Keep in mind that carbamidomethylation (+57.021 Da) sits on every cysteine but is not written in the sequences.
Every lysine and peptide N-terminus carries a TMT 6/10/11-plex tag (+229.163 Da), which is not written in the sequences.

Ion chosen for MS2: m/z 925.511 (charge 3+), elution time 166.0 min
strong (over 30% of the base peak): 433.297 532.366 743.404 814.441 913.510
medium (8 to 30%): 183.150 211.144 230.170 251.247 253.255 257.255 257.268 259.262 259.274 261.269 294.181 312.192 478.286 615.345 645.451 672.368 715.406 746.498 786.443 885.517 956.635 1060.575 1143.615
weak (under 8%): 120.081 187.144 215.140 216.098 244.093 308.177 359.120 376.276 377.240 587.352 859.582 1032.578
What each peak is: y1 (376.276), y2 (433.297), y3 (532.366), y4 (645.451), y5 (746.498), y6 (859.582), y7 (956.635), b1 (377.240), b2 (478.286), b3 (615.345), b3^2 (308.177), b4 (672.368), b5 (743.404), b6 (814.441), b7 (913.510), b8 (1060.575), b9-H2O (1143.615), a3 (587.352), a5 (715.406), a6 (786.443), a7 (885.517), a8 (1032.578), internal PL-CO (183.150), internal TI-CO (187.144), internal PL (211.144), internal TI (215.140), internal NE-CO (216.098), internal NE (244.093), internal PLT-H2O (294.181), internal PLT (312.192), internal NED (359.120), imm F (120.081), intact tag (230.170)
Best hit: FTHGAAVFTINEDADPLTLVGK
Certainty: very high, 99%
Lower-ranked matches: none
Modifications: only the fixed ones | Chemical formula: C121[13C]8H202N28[15N]2O37 | Calculated monoisotopic mass: 2773.5056 Da | Bond coverage: 15 of 21 | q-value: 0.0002 | From protein: Protocadherin Fat 4 (MGAL_10B040811, A0A8B6CNR6) | Protein positions: 2597-2618 | Organism: Mytilus galloprovincialis | Precursor neutral mass: 2773.511 Da | Residues whose order the peaks leave open: T9-D15

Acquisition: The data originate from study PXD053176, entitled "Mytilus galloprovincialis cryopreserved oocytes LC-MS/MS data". The sample material stems from Mytilus galloprovincialis. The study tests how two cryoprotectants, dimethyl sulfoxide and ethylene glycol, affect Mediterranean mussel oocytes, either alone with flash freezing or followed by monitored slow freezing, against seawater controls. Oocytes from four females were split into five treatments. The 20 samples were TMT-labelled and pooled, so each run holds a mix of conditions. Experimental condition: material: oocytes; multiplexed conditions: seawater control, DMSO 1.5 M, ethylene glycol 1.5 M, each cryoprotectant with flash freezing or monitored slow freezing; fraction: 6. The proteins had been digested by trypsin. MS used: LTQ Orbitrap Elite.